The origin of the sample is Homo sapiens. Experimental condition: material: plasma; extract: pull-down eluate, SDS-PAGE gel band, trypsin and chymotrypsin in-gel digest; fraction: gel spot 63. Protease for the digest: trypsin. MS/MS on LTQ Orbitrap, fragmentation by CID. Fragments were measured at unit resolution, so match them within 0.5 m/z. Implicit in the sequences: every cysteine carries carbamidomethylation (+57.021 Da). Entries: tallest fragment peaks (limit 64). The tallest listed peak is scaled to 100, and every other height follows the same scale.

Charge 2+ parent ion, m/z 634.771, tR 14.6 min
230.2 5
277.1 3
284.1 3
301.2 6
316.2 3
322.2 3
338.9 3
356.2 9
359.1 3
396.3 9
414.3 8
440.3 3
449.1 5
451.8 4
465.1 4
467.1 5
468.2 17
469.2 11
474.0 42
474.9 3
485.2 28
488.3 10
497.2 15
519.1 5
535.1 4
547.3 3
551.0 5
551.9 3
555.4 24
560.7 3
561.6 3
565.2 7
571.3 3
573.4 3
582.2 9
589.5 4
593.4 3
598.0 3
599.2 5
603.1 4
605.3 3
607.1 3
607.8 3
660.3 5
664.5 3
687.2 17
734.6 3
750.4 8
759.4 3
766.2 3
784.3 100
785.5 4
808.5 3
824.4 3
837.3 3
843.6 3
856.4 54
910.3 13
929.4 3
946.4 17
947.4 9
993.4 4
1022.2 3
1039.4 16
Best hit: WNPSPPACEPN
How sure: very high, 99%
Runners-up: -
Bonds covered: 5 of 10
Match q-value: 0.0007
Species: Homo sapiens
Measured neutral mass: 1267.527 Da
Termini: one end was not made by the enzyme
Matched peaks: 784.3 y7; 485.2 b4; 687.2 y6; 468.2 b4-NH3; 1039.4 b9; 910.3 b8; 582.2 b5; 750.4 b7; 565.2 b5-NH3; 519.1 y4; 230.2 y2; 467.1 b4-H2O; 785.5 y7 isotope; 284.1 b2-NH3; 359.1 y3; 766.2 y7-H2O